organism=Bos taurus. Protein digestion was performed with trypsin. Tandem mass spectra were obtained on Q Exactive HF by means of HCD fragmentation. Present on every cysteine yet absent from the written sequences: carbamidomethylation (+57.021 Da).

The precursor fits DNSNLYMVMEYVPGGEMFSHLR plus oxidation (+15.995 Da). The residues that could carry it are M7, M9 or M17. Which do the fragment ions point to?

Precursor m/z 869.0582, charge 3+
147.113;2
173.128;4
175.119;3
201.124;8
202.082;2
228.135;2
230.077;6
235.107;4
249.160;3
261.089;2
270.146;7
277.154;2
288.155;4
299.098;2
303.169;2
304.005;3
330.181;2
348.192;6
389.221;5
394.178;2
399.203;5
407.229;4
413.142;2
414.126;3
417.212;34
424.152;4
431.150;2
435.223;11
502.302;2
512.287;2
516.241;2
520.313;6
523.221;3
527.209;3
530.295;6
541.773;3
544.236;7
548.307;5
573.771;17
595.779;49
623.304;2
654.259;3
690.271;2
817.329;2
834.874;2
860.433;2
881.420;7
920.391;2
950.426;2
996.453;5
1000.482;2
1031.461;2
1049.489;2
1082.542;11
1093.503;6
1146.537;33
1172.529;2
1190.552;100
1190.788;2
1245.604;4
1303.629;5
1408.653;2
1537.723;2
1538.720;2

Assigned site M17: DNSNLYMVMEYVPGGEM(+15.99)FSHLR. A fit to y10 2+ at 573.771, y10 at 1146.537 and y11 at 1245.604 is obtained with M17 and not with M9. Looking at y10 2+ at 573.771, y10 at 1146.537 and y11 at 1245.604, the match is with M17, not with M7.

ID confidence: firm
Peak assignments: y1 at 175.119, a2 at 202.082, b2 at 230.077, b3-H2O at 299.098, y5 2+ at 330.181, int(YMV) at 394.178, b4-H2O at 413.142, b4-NH3 at 414.126, int(YVPG) at 417.212, int(MEY) at 424.152, b4 at 431.150, y4 at 512.287, y9-H2O 2+ at 516.241, int(VMEY) at 523.221, b5-NH3 at 527.209, y10-CH4SO 2+ at 541.773, b5 at 544.236, y10 2+ at 573.771, y11 2+ at 623.304, b6-NH3 at 690.271, y14 2+ at 834.874, b8-NH3 at 920.391, y17 2+ at 1031.461, y9 at 1049.489, y10-CH4SO at 1082.542, y10 at 1146.537, y11 at 1245.604, y12 at 1408.653, y13 at 1537.723, y13 13C at 1538.720
Probably mixed in: SISFIPPDGEFELMR, charge 2, m/z 869.43; its peaks: b2 at 201.124, b3 at 288.155, b4 at 435.223, b5 at 548.307, y7 at 881.420, y9 at 1093.503, y10 at 1190.552, y11 at 1303.629